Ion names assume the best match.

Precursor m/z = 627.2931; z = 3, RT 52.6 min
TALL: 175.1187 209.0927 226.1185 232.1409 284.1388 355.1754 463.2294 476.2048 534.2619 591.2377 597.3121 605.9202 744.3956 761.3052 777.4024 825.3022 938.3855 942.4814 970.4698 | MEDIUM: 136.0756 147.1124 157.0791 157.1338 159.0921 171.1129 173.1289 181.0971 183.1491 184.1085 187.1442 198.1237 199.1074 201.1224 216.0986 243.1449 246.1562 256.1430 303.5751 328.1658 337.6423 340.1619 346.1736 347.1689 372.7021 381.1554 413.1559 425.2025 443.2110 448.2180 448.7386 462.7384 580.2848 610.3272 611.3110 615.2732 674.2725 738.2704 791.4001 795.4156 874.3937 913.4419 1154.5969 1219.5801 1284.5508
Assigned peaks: y1 (175.1187), y2 (232.1409), y3 (347.1689), y4 (476.2048), y5 (591.2377), y6 (738.2704), y7 (825.3022), y7++ (413.1559), y8 (938.3855), b2 (243.1449), b5 (597.3121), b7 (795.4156), b8 (942.4814), y6-CH4SO (674.2725), y7-CH4SO (761.3052), y7-CH4SO++ (381.1554), y8-CH4SO (874.3937), b2-NH3 (226.1185), b5-NH3 (580.2848), b7-H2O (777.4024), b8-H2O++ (462.7384), b8-NH3++ (463.2294), internal PT-CO (171.1129), internal LS-CO (173.1289), internal PT-H2O (181.0971), internal PT (199.1074), internal LS (201.1224), internal PW-CO (256.1430), internal PW (284.1388), internal PTF-H2O (328.1658), internal PTF (346.1736), internal PWA (355.1754), immonium W (159.0921)
Peptide: NKPWAPTFLSM(ox)DEDGR
Reliability: 99%
Formula: C82H122N22O27S
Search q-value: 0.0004
Protein match: Kynurenine/alpha-aminoadipate aminotransferase, mitochondrial (AADAT, Q5E9N4)
Taxon: Bos taurus
Precursor neutral mass: 1878.857 Da
Peptide ends: one end was not made by the enzyme

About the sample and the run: Organism(s): Bos taurus. Sample details: strain: German Holstein; material: kidney cortex and medulla; medium: total mixed ration, 15% crude protein. For digestion, trypsin was used. The instrument was Q Exactive HF.